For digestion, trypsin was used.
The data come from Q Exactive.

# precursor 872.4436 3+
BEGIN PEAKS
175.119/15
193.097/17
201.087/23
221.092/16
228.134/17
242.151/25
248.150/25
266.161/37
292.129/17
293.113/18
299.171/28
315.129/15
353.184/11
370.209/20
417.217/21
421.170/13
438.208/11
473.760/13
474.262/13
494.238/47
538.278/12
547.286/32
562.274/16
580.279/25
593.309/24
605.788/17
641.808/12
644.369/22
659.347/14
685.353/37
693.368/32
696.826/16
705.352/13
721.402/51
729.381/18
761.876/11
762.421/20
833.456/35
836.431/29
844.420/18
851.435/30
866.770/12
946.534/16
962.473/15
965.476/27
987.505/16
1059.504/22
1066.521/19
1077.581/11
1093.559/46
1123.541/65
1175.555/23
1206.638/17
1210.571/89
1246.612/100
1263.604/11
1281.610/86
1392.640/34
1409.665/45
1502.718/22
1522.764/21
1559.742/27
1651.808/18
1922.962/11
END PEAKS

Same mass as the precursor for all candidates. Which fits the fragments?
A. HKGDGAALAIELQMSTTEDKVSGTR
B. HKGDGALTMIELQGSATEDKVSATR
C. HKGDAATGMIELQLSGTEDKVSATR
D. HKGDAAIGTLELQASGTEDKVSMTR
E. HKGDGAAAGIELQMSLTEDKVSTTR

Option D: HKGDAAIGTLELQASGTEDKVSMTR. Matching b and y ions: 8 for A, 3 for B, 4 for C, 25 for D and 3 for E.

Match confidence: almost certain
Annotation: y1 175.119; int(LQ) 242.151; b2-H2O 248.150; b2 266.161; int(GDAA) 315.129; b9-H2O²⁺ 417.217; b4 438.208; b10-H2O²⁺ 473.760; b10-H2O²⁺+i 474.262; y4 494.238; b11-H2O²⁺ 538.278; b11²⁺ 547.286; y10²⁺ 562.274; b6 580.279; y5 593.309; y11²⁺ 605.788; b13-NH3²⁺ 659.347; b7 693.368; y13-NH3²⁺ 696.826; y6 721.402; y14²⁺ 761.876; y7 836.431; b9 851.435; precursor-NH3³⁺ 866.770; y8 965.476; y9 1066.521; b11 1093.559; y10 1123.541; b12 1206.638; y11 1210.571; y12-H2O 1263.604; y12 1281.610; y13-NH3 1392.640; y13 1409.665; y14 1522.764; y15 1651.808; y18 1922.962